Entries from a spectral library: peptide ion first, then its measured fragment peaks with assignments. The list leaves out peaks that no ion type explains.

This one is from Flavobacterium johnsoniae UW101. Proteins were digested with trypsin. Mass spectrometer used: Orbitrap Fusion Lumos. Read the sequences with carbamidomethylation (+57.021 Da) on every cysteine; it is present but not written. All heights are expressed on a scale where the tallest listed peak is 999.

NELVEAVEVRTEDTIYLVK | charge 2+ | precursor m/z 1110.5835
* 216.10 / 213 [a2]
* 226.08 / 134 [b2-H2O]
* 244.09 / 846 [b2]
* 246.18 / 430 [y2]
* 249.16 / 109 [internal IY-CO]
* 277.15 / 163 [internal IY]
* 329.18 / 108 [a3]
* 357.17 / 999 [b3]
* 359.26 / 189 [y3]
* 456.24 / 224 [b4]
* 522.33 / 249 [y4]
* 585.28 / 99 [b5]
* 656.32 / 128 [b6]
* 793.38 / 107 [b14^2+]
* 1465.78 / 103 [y12]
* 1484.71 / 399 [b13]
* 1564.84 / 103 [y13]
* 1585.76 / 297 [b14]
* 1635.87 / 102 [y14]
* 1636.88 / 129 [y14 13C]
* 1670.84 / 176 [a15]
* 1698.84 / 249 [b15]
* 1764.92 / 162 [y15]
* 1833.91 / 123 [a16]
* 1861.90 / 170 [b16]
* 1946.99 / 162 [a17]
* 1974.98 / 109 [b17]
P(correct): 0.99

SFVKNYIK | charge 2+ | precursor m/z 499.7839
* 120.08 / 212 [imm. F]
* 129.10 / 428 [y1-H2O]
* 130.09 / 229 [y1-NH3]
* 136.07 / 102 [imm. Y]
* 147.11 / 313 [y1]
* 207.11 / 999 [a2]
* 228.17 / 64 [internal VK]
* 235.11 / 446 [b2]
* 250.12 / 51 [internal NY-CO]
* 260.20 / 96 [y2]
* 278.11 / 82 [internal NY]
* 334.18 / 68 [b3]
* 382.74 / 82 [y6^2+]
* 391.20 / 93 [internal NYI]
* 406.21 / 68 [internal KNY]
* 423.26 / 66 [y3]
* 456.27 / 84 [y7^2+]
* 505.28 / 95 [internal VKNY]
* 519.29 / 87 [y4-H2O]
* 537.30 / 176 [y4]
* 576.31 / 89 [b5]
* 665.40 / 318 [y5]
* 711.38 / 60 [a6]
* 739.37 / 203 [b6]
* 764.46 / 435 [y6]
P(correct): 0.99